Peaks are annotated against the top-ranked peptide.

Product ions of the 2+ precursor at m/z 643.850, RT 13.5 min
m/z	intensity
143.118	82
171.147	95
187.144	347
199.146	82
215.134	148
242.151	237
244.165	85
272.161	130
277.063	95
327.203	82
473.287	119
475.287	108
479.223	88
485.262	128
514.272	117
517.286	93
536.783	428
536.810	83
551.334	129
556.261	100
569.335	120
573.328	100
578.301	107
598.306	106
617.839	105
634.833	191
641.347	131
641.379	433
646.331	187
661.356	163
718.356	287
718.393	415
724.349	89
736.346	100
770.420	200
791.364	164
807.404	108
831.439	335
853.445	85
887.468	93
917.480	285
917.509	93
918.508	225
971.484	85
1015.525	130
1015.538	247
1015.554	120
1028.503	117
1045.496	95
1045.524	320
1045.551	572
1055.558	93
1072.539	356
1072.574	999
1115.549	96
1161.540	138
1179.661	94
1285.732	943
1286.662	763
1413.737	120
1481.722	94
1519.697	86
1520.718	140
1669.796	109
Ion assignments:
473.287  y5
641.379  y7 +PA
770.420  y8 +E
917.480  y9 +F
1045.551  y10 +Q
242.151  b2 +IQ
517.286  b4 +QF
646.331  b5 +E
1028.503  y10-NH3
514.272  y10-H2O²⁺
578.301  y11-H2O²⁺
634.833  parent-H2O²⁺
Matches: {"IQQFEPAGIGAR": "probable"}
PTMs: none; Share of listed intensity explained: 21%; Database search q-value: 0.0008

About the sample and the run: Digested with trypsin. Spectra were acquired on Q Exactive HF.